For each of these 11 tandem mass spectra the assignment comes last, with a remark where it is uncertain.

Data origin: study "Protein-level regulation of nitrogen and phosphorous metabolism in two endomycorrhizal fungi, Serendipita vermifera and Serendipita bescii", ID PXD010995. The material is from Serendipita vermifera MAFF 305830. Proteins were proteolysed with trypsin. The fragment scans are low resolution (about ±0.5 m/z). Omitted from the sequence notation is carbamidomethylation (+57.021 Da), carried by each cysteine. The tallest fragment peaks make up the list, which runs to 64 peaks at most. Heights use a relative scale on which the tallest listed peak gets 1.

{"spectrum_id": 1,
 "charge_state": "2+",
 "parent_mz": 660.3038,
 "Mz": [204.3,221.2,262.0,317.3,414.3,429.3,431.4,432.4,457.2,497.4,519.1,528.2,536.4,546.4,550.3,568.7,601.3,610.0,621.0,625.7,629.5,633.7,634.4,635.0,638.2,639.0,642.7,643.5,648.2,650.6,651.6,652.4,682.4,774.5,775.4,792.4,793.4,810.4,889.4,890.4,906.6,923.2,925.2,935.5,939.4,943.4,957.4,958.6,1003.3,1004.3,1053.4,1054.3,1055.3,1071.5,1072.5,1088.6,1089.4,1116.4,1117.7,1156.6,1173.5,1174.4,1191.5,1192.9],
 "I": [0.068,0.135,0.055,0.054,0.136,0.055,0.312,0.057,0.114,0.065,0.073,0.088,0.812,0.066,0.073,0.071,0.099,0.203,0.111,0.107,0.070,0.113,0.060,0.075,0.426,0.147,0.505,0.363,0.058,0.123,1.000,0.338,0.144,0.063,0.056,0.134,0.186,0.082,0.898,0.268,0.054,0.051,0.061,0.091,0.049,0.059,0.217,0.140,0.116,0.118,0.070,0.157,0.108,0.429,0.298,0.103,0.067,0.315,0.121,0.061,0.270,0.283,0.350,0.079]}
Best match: TFNFQNDNLGK with a sodium ion in place of a proton (+21.982 Da) (unlocalised)
Posterior probability: 0.90
Organism: Serendipita vermifera
Fragment assignments: 204.3 (y2), 221.2 (a2), 317.3 (y3), 414.3 (y4-NH3), 431.4 (y4), 432.4 (y4 iso1), 536.4 (y9++), 550.3 (y5-H2O), 610.0 (y10++), 638.2 (b5), 651.6 (p-H2O++), 682.4 (y6), 792.4 (y7-H2O), 793.4 (y7-NH3), 810.4 (y7), 889.4 (b7), 890.4 (b7 iso1), 939.4 (y8-H2O), 957.4 (y8), 958.6 (y8 iso1), 1003.3 (b8), 1053.4 (y9-H2O), 1071.5 (y9), 1072.5 (y9 iso1), 1116.4 (b9), 1156.6 (b10-NH3), 1173.5 (b10)

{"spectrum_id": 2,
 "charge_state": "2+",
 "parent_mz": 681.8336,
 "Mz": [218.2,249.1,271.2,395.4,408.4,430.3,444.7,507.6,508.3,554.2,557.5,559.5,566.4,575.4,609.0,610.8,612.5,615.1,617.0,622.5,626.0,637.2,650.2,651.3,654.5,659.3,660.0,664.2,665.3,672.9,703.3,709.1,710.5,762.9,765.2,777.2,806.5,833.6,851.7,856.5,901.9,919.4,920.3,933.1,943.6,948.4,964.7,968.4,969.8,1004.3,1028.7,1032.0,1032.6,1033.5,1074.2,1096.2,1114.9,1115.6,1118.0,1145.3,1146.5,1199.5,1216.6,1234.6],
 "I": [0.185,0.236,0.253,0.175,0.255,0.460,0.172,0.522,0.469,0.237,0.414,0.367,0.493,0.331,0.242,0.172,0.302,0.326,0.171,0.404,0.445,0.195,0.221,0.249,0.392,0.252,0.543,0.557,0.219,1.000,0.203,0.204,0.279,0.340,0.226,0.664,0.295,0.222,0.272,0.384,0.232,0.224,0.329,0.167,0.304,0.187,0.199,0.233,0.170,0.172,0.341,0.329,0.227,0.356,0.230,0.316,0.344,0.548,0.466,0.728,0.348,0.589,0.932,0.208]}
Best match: TFEEFNEIIAK with a sodium ion in place of a proton (+21.982 Da) (unlocalised)
Posterior probability: 0.90
Organism: Serendipita vermifera
Fragment assignments: 218.2 (y2), 249.1 (b2), 444.7 (y4), 507.6 (b4), 654.5 (b5), 672.9 (p-H2O++), 856.5 (y7), 919.4 (b7), 1032.6 (b8), 1114.9 (y9), 1216.6 (b10)

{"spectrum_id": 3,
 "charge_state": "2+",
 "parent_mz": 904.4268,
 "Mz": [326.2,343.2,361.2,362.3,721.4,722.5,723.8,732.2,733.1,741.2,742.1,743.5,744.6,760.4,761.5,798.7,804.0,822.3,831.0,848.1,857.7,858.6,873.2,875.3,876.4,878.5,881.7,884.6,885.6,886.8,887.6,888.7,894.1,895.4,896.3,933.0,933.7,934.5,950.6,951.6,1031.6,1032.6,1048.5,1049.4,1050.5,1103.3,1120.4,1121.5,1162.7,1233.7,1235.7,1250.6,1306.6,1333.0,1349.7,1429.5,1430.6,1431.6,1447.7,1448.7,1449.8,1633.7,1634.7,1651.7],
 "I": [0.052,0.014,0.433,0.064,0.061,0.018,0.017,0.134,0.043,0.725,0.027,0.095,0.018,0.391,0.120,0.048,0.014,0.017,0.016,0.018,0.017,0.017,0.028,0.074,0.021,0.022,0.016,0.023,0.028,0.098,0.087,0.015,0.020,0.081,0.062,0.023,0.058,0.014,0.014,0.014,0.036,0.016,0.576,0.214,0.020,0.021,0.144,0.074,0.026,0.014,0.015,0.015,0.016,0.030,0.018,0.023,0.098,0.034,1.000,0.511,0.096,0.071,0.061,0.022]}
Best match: LVDNVLQEDNVADGER and a sodium ion in place of a proton (+21.982 Da), position not fixed by the fragments
Posterior probability: 0.90
Organism: Serendipita vermifera
Fragment assignments: 361.2 (y3), 362.3 (y3 iso1), 743.5 (y7-NH3), 744.6 (y7-NH3 iso1), 760.4 (y7), 761.5 (y7 iso1), 798.7 (y14++), 875.3 (y8), 876.4 (y8 iso1), 895.4 (p-H2O++), 933.7 (b8), 934.5 (b8 iso1), 1031.6 (b9-NH3), 1032.6 (b9-NH3 iso1), 1048.5 (b9), 1049.4 (b9 iso1), 1162.7 (b10), 1429.5 (b13-H2O), 1430.6 (b13-NH3), 1431.6 (b13-NH3 iso1), 1447.7 (b13), 1448.7 (b13 iso1), 1633.7 (b15), 1634.7 (b15 iso1)

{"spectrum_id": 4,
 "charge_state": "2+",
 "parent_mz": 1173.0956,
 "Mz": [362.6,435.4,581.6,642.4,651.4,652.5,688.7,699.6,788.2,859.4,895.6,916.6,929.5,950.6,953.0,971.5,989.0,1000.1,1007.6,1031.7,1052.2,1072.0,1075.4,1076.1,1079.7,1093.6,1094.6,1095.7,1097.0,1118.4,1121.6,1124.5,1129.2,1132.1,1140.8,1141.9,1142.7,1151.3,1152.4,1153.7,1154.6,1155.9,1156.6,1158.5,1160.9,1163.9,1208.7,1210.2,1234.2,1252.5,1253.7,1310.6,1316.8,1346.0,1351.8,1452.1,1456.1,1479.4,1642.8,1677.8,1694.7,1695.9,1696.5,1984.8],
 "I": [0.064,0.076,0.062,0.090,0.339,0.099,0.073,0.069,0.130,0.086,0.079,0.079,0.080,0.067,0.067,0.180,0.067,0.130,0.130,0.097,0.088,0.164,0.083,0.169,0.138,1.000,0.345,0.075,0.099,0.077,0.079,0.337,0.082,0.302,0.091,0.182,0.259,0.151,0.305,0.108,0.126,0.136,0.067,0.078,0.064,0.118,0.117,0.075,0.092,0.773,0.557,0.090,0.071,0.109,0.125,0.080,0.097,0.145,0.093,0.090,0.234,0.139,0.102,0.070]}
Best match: SINKADTLIDGVYQYPTTPAR with a sodium ion in place of a proton (+21.982 Da); the site is not settled
Posterior probability: 0.35
Fragment assignments: 642.4 (y6), 651.4 (b6), 652.5 (b6 iso1), 950.6 (a9), 1075.4 (b10-H2O), 1093.6 (b10), 1094.6 (b10 iso1), 1163.9 (p-H2O++), 1252.5 (y11), 1253.7 (y11 iso1), 1677.8 (y15-NH3), 1694.7 (y15), 1984.8 (b18-H2O)

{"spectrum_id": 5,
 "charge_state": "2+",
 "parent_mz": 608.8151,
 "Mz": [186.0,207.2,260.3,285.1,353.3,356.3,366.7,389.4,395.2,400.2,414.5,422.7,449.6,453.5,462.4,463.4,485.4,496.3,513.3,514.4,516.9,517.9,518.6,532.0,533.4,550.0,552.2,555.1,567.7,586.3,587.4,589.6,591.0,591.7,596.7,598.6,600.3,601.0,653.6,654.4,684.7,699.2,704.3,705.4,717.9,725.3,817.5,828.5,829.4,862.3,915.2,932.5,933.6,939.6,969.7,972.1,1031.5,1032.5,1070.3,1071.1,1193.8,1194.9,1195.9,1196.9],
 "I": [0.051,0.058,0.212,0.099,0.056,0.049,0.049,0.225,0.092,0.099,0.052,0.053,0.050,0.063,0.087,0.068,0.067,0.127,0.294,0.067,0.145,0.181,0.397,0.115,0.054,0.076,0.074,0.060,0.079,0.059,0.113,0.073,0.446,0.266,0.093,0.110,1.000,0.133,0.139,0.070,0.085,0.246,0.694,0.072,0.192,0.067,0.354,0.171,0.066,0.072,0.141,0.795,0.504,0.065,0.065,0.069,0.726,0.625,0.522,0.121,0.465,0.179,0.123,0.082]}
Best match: GQVDLWEQ[Deamidated]IK
Posterior probability: 0.99
Organism: Serendipita vermifera
Order taken from the database: G1-Q2
Fragment assignments: 186.0 (b2), 260.3 (y2), 285.1 (b3), 389.4 (y3), 400.2 (b4), 485.4 (a5), 496.3 (b5-NH3), 513.3 (b5), 514.4 (b5 iso1), 518.6 (y4), 699.2 (b6), 704.3 (y5), 705.4 (y5 iso1), 817.5 (y6), 828.5 (b7), 829.4 (b7 iso1), 932.5 (y7), 933.6 (y7 iso1), 939.6 (b8-H2O), 1031.5 (y8), 1070.3 (b9)

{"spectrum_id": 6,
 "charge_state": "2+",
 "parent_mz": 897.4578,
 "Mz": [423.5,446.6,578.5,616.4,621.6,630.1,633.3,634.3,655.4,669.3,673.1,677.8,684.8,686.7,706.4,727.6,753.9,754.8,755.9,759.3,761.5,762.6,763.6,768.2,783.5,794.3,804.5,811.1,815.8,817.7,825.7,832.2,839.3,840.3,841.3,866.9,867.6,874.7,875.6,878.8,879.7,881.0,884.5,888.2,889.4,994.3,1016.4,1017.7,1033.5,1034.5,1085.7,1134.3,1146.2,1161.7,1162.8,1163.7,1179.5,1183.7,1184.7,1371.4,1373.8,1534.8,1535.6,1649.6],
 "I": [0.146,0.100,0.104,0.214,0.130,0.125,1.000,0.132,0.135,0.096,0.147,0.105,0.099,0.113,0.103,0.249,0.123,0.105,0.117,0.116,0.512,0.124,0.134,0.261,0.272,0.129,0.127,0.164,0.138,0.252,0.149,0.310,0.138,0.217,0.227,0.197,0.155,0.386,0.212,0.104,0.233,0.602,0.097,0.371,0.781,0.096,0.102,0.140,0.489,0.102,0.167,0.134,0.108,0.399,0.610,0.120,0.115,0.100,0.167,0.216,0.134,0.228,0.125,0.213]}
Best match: NNGPLDGTEIPQLYLK with a sodium ion in place of a proton (+21.982 Da); the site is not settled
Posterior probability: 0.90
Organism: Serendipita vermifera
Fragment assignments: 423.5 (y3), 633.3 (b6), 634.3 (b6 iso1), 706.4 (y12++), 761.5 (y6), 762.6 (y6 iso1), 783.5 (y14++), 874.7 (y7), 875.6 (y7 iso1), 888.2 (p-H2O++), 889.4 (p-NH3++), 1016.4 (b10-NH3), 1033.5 (b10), 1034.5 (b10 iso1), 1161.7 (y10), 1534.8 (b14)

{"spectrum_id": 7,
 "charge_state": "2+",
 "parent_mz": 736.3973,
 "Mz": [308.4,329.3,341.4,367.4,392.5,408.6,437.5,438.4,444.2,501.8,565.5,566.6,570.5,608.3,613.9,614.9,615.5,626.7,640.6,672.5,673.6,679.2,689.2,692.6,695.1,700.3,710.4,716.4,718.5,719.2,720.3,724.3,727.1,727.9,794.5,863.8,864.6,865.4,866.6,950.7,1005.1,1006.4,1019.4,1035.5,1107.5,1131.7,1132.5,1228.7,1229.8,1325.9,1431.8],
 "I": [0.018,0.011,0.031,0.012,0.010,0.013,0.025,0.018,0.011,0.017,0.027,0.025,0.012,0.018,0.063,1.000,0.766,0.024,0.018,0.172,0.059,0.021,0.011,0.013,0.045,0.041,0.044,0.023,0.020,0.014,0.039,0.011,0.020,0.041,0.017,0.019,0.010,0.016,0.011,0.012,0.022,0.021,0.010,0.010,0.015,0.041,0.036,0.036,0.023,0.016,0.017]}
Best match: GAN[Deamidated]PPGIQ[Deamidated]GLVTFAK
Posterior probability: 0.95
Organism: Serendipita vermifera
Order taken from the database: G1-A2, P5-L10, T12-K15
Fragment assignments: 341.4 (b4), 565.5 (y5), 614.9 (y12++), 672.5 (y13++), 720.3 (b8-NH3), 1006.4 (b11), 1131.7 (y11), 1132.5 (y11 iso1), 1228.7 (y12), 1229.8 (y12 iso1)

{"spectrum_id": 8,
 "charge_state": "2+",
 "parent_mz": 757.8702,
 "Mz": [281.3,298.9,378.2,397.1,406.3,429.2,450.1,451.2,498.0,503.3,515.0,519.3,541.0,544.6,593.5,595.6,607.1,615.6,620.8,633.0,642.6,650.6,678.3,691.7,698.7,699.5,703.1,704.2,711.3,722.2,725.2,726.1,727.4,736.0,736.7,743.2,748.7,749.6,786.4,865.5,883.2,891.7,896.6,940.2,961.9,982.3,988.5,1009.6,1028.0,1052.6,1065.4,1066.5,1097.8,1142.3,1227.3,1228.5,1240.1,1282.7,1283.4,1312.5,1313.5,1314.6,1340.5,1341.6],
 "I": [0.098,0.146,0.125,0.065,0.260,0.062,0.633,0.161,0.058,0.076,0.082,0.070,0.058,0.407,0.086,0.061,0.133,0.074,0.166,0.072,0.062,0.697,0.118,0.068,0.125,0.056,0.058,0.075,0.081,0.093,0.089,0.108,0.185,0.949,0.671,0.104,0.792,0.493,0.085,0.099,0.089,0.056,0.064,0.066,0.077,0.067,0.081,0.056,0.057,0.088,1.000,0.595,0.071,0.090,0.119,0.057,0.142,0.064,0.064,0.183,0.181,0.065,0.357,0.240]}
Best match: TNPDSSSGNVVFLR with a sodium ion in place of a proton (+21.982 Da); the site is not settled
Posterior probability: 0.90
Organism: Serendipita vermifera
Fragment assignments: 450.1 (b4), 451.2 (b4 iso1), 607.1 (b6-NH3), 650.6 (y12++), 711.3 (b7), 748.7 (p-H2O++), 1065.4 (y10), 1066.5 (y10 iso1), 1227.3 (b12), 1282.7 (y12-NH3), 1340.5 (b13), 1341.6 (b13 iso1)

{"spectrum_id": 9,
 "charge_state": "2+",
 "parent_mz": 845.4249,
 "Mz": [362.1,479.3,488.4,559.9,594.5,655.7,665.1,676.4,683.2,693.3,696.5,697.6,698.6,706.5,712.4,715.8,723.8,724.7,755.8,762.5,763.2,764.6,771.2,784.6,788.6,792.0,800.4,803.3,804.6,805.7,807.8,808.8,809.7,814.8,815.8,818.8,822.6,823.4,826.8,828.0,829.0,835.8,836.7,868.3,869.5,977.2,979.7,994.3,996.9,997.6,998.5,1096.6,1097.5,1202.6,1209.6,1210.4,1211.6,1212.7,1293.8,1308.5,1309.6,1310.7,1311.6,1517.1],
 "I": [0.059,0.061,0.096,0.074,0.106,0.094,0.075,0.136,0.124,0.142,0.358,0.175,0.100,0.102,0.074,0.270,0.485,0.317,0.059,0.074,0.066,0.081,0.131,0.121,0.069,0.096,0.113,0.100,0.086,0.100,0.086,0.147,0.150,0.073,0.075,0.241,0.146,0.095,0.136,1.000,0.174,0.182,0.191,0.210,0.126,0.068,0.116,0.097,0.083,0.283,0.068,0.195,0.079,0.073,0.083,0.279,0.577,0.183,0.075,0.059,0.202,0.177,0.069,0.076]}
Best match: NQHVN[Deamidated]VQ[Deamidated]GDHASIIR
Posterior probability: 0.98
Organism: Serendipita vermifera
Order taken from the database: Q2-H3, G8-D9, H10-A11, S12-R15
Fragment assignments: 362.1 (b3-H2O), 479.3 (b4), 488.4 (y4), 676.4 (b6-NH3), 693.3 (b6), 696.5 (y6), 697.6 (y6 iso1), 788.6 (y14++), 836.7 (p-H2O++), 868.3 (y8), 869.5 (y8 iso1), 994.3 (b9), 997.6 (y9), 998.5 (y9 iso1), 1096.6 (y10), 1097.5 (y10 iso1), 1202.6 (b11), 1211.6 (y11), 1212.7 (y11 iso1), 1293.8 (y12-NH3), 1310.7 (y12), 1311.6 (y12 iso1)

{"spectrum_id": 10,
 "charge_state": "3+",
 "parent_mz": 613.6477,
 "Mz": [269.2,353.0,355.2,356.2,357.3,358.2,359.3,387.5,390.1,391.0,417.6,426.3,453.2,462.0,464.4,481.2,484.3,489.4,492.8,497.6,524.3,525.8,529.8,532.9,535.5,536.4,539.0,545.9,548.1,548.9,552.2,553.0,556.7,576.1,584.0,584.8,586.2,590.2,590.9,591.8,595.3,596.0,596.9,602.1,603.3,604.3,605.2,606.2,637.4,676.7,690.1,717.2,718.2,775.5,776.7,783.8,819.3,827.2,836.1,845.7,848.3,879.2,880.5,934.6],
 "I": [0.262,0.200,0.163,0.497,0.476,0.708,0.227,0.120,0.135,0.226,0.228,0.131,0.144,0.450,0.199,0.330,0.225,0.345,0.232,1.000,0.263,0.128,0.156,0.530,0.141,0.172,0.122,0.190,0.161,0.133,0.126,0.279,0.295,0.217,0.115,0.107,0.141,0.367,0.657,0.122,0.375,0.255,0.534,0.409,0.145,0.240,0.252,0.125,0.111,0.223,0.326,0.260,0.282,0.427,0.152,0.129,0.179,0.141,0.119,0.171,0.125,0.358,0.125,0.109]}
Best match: APQYHAPIN[Deamidated]AGQTVGWK
Posterior probability: 0.65
Alternative assignments: APQ[Deamidated]YHAPINAGQTVGWK [0.25]
The doubt is over which residue is modified.
Organism: Serendipita vermifera
Fragment assignments (best match): 390.1 (y3), 481.2 (y9++), 489.4 (y4), 497.6 (b9++), 532.9 (b10++), 586.2 (y11++), 590.2 (y5), 690.1 (y13++), 718.2 (y6), 775.5 (y7), 776.7 (y7 iso1), 836.1 (y15++)

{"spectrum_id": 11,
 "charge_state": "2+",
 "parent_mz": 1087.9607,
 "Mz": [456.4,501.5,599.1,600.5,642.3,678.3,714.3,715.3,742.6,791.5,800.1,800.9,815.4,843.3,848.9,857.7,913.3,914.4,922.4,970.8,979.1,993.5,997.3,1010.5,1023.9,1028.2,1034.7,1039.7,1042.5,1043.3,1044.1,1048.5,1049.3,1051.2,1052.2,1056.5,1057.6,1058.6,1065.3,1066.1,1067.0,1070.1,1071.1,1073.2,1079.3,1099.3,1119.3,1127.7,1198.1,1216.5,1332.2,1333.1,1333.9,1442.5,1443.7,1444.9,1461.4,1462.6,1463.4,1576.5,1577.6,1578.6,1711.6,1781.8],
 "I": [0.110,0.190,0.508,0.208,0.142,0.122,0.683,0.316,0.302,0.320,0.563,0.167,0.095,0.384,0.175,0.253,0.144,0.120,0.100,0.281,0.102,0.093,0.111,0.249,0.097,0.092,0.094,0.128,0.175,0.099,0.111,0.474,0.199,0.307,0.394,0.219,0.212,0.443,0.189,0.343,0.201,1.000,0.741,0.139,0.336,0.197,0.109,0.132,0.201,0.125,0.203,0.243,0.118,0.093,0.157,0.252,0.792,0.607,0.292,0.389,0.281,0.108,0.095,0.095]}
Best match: AFNEDDEVNAPCGGAAASTTR + a sodium ion in place of a proton (+21.982 Da) (site open)
Posterior probability: 0.90
Organism: Serendipita vermifera
Fragment assignments: 599.1 (b5), 714.3 (b6), 715.3 (b6 iso1), 791.5 (y9), 815.4 (a7), 843.3 (b7), 979.1 (y19++), 1048.5 (y11), 1056.5 (b9), 1079.3 (p-H2O++), 1119.3 (y12), 1216.5 (y13-NH3), 1443.7 (y15-H2O), 1461.4 (y15), 1462.6 (y15 iso1), 1576.5 (y16), 1577.6 (y16 iso1), 1711.6 (b17), 1781.8 (b18-NH3)